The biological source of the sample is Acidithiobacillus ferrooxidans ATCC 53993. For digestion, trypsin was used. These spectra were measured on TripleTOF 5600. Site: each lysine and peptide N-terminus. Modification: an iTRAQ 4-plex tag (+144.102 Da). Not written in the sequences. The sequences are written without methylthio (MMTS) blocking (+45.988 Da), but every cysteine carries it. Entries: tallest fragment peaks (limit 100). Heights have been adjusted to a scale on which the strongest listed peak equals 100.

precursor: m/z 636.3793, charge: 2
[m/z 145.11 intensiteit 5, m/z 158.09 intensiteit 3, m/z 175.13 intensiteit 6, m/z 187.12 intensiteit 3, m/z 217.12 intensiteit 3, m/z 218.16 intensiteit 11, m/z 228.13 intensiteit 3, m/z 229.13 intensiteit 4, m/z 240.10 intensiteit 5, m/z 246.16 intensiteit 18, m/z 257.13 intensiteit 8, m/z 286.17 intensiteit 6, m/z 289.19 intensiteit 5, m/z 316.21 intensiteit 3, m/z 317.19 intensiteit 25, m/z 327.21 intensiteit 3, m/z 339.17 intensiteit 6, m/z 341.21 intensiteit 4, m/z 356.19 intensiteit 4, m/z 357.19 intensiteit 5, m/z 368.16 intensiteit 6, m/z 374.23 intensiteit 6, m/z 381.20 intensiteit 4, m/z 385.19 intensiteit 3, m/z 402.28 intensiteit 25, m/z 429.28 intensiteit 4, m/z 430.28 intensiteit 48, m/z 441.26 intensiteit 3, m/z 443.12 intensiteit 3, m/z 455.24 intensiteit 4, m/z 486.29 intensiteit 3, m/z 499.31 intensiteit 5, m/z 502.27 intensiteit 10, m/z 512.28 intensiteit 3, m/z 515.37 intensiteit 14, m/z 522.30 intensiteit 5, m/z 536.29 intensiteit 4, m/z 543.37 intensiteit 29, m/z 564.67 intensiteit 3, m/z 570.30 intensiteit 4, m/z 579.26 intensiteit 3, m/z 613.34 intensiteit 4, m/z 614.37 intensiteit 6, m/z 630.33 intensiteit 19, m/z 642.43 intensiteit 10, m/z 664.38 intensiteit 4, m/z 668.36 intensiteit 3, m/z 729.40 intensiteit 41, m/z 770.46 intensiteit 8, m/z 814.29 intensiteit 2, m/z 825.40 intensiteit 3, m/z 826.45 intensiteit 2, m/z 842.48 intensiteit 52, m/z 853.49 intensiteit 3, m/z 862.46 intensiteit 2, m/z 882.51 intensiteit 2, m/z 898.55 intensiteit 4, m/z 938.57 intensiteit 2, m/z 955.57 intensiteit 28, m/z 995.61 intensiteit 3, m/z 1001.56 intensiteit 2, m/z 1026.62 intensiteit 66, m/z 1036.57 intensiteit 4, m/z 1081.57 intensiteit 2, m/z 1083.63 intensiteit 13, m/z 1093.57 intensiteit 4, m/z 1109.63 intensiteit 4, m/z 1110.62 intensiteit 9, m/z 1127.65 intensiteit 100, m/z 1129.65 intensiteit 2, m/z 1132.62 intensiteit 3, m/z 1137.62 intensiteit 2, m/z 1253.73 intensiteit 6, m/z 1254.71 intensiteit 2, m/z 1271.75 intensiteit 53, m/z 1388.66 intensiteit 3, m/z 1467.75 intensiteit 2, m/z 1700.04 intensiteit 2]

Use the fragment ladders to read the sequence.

The precursor at m/z 636.3793 with charge 2+ has a neutral mass of 1270.744 Da.

y series, C-terminal end first, starting from the mass of water plus a proton (19.018):
y? 502.27: +483.25 = a stretch of undetermined residues
y? 630.33: +128.06 = Q
y? 729.40: +99.07 = V
y? 842.48: +113.08 = L/I
y? 955.57: +113.09 = L/I
End of the y ladder to MH+: 316.18 = a gap consistent with A + T, after taking off the terminal +144.10

From the N-terminus, the b series, with one proton (1.007) as its origin:
b1 246.16: +245.15 = T with the terminal +144.10
b2 317.19: +71.03 = A
b3 430.28: +113.09 = L/I
b4 543.37: +113.09 = L/I
b5 642.43: +99.06 = V
b7 898.55: +256.12 = perhaps Q + Q
b8 1026.62: +128.07 = Q
What is left from the last b ion to MH+ less water: 227.12 = a gap consistent with A + R, or L/I + N, or Q + V

b 898.55 plus y 502.27 differs from the neutral mass plus two protons by 128.06 = Q

What the steps support is TALLVQQQ<gap 227.12>; they leave the rest open. L stands for leucine or isoleucine, which have the same mass.

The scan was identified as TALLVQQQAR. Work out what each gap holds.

The gap of 227.12 is AR, calculated 227.138.
Peptide mass: 1270.748 Da (calculated).

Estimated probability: 99%
Peak identities:
- b8, 1026.62
- p, 1271.75
- y7, 842.48
- b3, 430.28
- y6, 729.40
- b4, 543.37
- y8, 955.57
- b2, 317.19
- a3, 402.28
- y5, 630.33
- b1, 246.16
- a4, 515.37
- a1, 218.16
- y4, 502.27
- b5, 642.43
- y3-NH3, 357.19
- b7, 898.55
- y2-NH3, 229.13
- y1-NH3, 158.09
- int QQQ, 385.19
- int VQ, 228.13